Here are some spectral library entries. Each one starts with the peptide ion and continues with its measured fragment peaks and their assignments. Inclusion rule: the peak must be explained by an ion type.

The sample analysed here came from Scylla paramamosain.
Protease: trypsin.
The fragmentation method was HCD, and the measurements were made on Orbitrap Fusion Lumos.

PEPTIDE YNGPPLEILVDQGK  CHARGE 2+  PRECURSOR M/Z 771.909
#1 101.071 ... 7% immonium Q
#2 102.055 ... 10% immonium E
#3 129.102 ... 22% y1-18
#4 130.086 ... 8% y1-17
#5 136.076 ... 100% immonium Y
#6 147.113 ... 11% y1
#7 186.123 ... 7% y2-18
#8 187.108 ... 7% y2-17
#9 204.134 ... 14% y2
#10 278.114 ... 9% b2
#11 314.183 ... 8% y3-18
#12 315.166 ... 15% y3-17
#13 332.193 ... 13% y3
#14 340.187 ... 16% internal PLE
#15 356.217 ... 6% internal LEI
#16 437.239 ... 12% internal PPLE
#17 447.220 ... 17% y4
#18 453.270 ... 13% internal PLEI
#19 566.355 ... 10% internal PLEIL
#20 659.372 ... 15% y6
#21 663.407 ... 7% internal PPLEIL
#22 901.498 ... 9% y8
#23 1111.637 ... 17% y10
Match probability: 99%

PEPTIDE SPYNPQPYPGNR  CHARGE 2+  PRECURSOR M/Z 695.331
#1 101.071 ... 6% immonium Q
#2 127.087 ... 11% internal PG-28
#3 136.076 ... 51% immonium Y
#4 155.081 ... 5% internal PG
#5 157.097 ... 26% a2
#6 158.092 ... 5% y1-17
#7 175.119 ... 29% y1
#8 185.092 ... 18% b2
#9 198.124 ... 7% internal PQ-28
#10 226.118 ... 27% internal PQ
#11 233.128 ... 14% internal PY-28
#12 261.123 ... 11% internal PY
#13 269.125 ... 6% internal PGN
#14 278.113 ... 6% internal YN
#15 330.145 ... 22% b3-18
#16 348.155 ... 15% b3
#17 375.166 ... 13% internal PYN
#18 426.209 ... 26% y4-17
#19 443.236 ... 28% y4
#20 445.171 ... 6% b4-17
#21 462.198 ... 7% b4
#22 686.325 ... 9% prec-18(2+)
#23 703.351 ... 83% y6
#24 814.382 ... 9% y7-17
#25 831.408 ... 4% y7
#26 911.436 ... 5% y8-17
#27 928.462 ... 100% y8
#28 1025.479 ... 5% y9-17
#29 1042.504 ... 15% y9
#30 1205.568 ... 9% y10
Match probability: 99%

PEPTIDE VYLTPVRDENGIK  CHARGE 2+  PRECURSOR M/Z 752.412
#1 129.102 ... 17% y1-18
#2 130.086 ... 25% y1-17
#3 136.076 ... 97% immonium Y
#4 147.113 ... 24% y1
#5 169.133 ... 9% internal PV-28
#6 171.113 ... 5% internal GI
#7 187.144 ... 5% internal LT-28
#8 197.128 ... 8% internal PV
#9 215.139 ... 10% internal LT
#10 235.144 ... 100% a2
#11 249.160 ... 18% internal YL-28
#12 263.139 ... 58% b2
#13 277.155 ... 8% internal YL
#14 317.218 ... 5% y3
#15 353.230 ... 4% internal PVR
#16 376.224 ... 5% b3
#17 431.261 ... 5% y4
#18 468.256 ... 5% internal PVRD
#19 560.304 ... 5% y5
#20 675.330 ... 5% y6
#21 944.519 ... 6% b8
#22 1009.543 ... 6% y9-18
#23 1010.526 ... 17% y9-17
#24 1027.552 ... 55% y9
#25 1045.566 ... 7% a9
#26 1073.563 ... 5% b9
#27 1110.591 ... 4% y10-18
#28 1111.575 ... 6% y10-17
#29 1128.600 ... 24% y10
#30 1187.604 ... 5% b10
#31 1216.632 ... 30% a11
#32 1223.673 ... 5% y11-18
#33 1224.659 ... 4% y11-17
#34 1241.685 ... 25% y11
#35 1244.626 ... 22% b11
#36 1404.746 ... 8% y12
Match probability: 99%